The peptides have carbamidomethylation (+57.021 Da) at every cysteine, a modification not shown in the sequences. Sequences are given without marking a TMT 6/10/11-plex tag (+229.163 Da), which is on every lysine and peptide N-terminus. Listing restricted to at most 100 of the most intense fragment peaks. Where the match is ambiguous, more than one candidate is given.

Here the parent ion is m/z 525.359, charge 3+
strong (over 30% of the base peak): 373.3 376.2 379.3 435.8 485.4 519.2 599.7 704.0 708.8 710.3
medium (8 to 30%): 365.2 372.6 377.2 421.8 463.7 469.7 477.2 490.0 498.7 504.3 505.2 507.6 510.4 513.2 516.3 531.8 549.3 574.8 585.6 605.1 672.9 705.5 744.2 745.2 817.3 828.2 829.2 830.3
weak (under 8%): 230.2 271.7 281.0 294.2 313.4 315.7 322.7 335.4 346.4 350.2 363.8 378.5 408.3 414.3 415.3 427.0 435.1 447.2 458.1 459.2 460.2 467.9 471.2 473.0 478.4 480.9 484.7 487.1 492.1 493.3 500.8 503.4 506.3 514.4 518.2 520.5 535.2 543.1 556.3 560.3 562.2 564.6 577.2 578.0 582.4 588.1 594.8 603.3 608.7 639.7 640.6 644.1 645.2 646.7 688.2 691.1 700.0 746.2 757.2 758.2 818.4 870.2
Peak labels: {"p-H2O(3+)": 519.2, "b4(2+)": 435.8, "y4": 704.0, "b5(2+)": 485.4, "b7(2+)": 599.7, "b3(2+)": 379.3, "y1": 376.2, "b6(2+)": 549.3, "y3": 605.1, "y2": 477.2, "y1+i": 377.2, "y5": 817.3, "y2+i": 478.4, "y5+i": 818.4}
Match: KGILVQTK
Est. probability: 99%
PTMs: only the fixed ones
Monoisotopic mass: 1573.0535 Da
Share of listed intensity explained: 38%
Backbone bonds with an ion: 5 of 7
From protein: Histone H1.2 (H1-2, P15864)
Location: 90-97
Species: Mus musculus
Measured neutral mass: 1573.055 Da
Termini: one end was not made by the enzyme
Order taken from the database: K1-I3

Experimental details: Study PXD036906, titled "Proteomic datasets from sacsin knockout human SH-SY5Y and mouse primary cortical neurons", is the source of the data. The sample was taken from Mus musculus. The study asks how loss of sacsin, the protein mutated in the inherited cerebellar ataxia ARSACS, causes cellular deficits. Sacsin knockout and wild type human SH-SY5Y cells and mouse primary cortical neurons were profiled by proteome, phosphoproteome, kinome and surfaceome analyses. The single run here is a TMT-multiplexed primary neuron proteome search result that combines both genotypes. Peptides were generated by digestion with trypsin. The experiment used CID for fragmentation. Fragment masses are of low resolution, good to about 0.5 m/z.